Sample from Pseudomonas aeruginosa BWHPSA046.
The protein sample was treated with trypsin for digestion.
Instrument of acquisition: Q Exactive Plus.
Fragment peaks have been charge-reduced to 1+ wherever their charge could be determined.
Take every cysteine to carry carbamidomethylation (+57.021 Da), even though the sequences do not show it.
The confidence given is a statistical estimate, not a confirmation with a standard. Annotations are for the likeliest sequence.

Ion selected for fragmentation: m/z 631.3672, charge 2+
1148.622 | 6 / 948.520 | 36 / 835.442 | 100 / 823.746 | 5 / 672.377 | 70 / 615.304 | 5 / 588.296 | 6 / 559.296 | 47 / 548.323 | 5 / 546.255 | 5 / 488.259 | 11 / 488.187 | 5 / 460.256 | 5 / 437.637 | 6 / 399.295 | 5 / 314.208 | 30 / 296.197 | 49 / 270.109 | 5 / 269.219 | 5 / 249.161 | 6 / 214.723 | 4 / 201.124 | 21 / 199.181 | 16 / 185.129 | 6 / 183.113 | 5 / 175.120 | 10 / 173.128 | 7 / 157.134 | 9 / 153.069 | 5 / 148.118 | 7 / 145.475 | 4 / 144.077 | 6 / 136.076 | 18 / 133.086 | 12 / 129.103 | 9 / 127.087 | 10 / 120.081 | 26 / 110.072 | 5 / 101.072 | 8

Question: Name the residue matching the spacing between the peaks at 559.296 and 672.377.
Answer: Difference 113.081, in line with leucine or isoleucine (L/I) (residue mass 113.084).

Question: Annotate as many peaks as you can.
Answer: 175.120 = y(1) | 488.259 = y(4) | 559.296 = y(5) | 672.377 = y(6) | 835.442 = y(7) | 948.520 = y(8) | 201.124 = b(2) | 314.208 = b(3) | 183.113 = b(2)-H2O | 296.197 = b(3)-H2O | 173.128 = a(2) | 157.134 = internal LA-CO | 185.129 = internal LA | 101.072 = immonium Q | 136.076 = immonium Y

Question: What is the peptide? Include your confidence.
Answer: LSLLYLAQQGR - 0.99

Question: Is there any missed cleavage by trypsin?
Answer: Missed sites: 0.

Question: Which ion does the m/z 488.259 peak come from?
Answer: m/z 488.259 is identified as y(4), representing the last 4 residues (QQGR), charge 1+.

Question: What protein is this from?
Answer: Tryptophan 2-monooxygenase (pao, A0A069Q9M9), residues 194 to 204 (other genes whose proteins hold it: 7).